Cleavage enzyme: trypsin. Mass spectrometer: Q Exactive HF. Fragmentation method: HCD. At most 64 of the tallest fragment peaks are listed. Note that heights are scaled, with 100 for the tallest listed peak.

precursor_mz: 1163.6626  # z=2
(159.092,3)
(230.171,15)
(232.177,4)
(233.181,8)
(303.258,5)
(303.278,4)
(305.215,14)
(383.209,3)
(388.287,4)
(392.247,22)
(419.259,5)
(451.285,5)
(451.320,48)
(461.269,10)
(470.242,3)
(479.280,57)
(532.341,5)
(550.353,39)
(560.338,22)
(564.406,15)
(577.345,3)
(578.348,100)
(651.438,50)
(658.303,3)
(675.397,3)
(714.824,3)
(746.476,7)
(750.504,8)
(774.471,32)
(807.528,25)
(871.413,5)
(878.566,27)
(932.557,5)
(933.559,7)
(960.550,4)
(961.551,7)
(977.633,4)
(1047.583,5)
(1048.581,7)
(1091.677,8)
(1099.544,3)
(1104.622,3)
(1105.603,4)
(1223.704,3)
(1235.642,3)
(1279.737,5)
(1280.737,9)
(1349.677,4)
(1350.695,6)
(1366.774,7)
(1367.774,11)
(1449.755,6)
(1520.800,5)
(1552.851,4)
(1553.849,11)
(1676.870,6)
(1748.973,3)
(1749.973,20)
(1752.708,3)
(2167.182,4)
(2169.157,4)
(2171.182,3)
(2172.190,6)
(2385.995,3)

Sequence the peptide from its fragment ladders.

The 2+ precursor at m/z 1163.6626 corresponds to a neutral mass of 2325.311 Da.

Series: y; read from: C-terminus; start: water plus a proton (19.018):
y1 451.320: +432.302 = K(+304.21)
y2 564.406: +113.086 = L/I
y3 651.438: +87.032 = S
y4 750.504: +99.066 = V
y5 807.528: +57.024 = G
y6 878.566: +71.038 = A
y7 977.633: +99.067 = V
y8 1091.677: +114.044 = N
y10 1279.737: +188.060 = possibly G + M, or S + T
y11 1366.774: +87.037 = S
y12 1552.851: +186.077 = W
y14 1748.973: +196.122 = possibly P + V
From the last y ion to the intact peptide (MH+): 577.34 = residues not identified by this step

The b ladder begins at 1.007 (a proton) and is read from the N-terminus:
b1 392.247: +391.240 = S with the terminal +304.21
b2 479.280: +87.033 = S
b3 578.348: +99.068 = V
b4 675.397: +97.049 = P
b5 774.471: +99.074 = V
b6 960.550: +186.079 = W
b7 1047.583: +87.033 = S
b9 1235.642: +188.059 = possibly G + M
b10 1349.677: +114.035 = N

The steps fix [+304.2071]-SSVPVWS[188.059]NVAGVSLK[+304.2071], where a mass stands for residues that they leave open. Any L could be I.

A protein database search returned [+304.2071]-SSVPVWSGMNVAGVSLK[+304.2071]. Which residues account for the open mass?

GM accounts for the 188.059 gap (calc. 188.062).
Peptide mass: 2325.301 Da (calculated).

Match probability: 99%
Peak annotations: immonium W at 159.09 | cleaved tag at 305.22 | int PVW at 383.21 | b1 at 392.25 | a2 at 451.29 | y1 at 451.32 | b2-H2O at 461.27 | int PVWS at 470.24 | b2 at 479.28 | a3 at 550.35 | b3-H2O at 560.34 | y2 at 564.41 | b3 at 578.35 | y3 at 651.44 | int PVWSGM at 658.30 | b4 at 675.40 | a5 at 746.48 | y4 at 750.50 | b5 at 774.47 | y5 at 807.53 | y6 at 878.57 | a6 at 932.56 | b6 at 960.55 | y7 at 977.63 | b7 at 1047.58 | y8 at 1091.68 | b9 at 1235.64 | y10 at 1279.74 | b10 at 1349.68 | y11 at 1366.77 | y11 isotope at 1367.77 | y12 at 1552.85 | y14 at 1748.97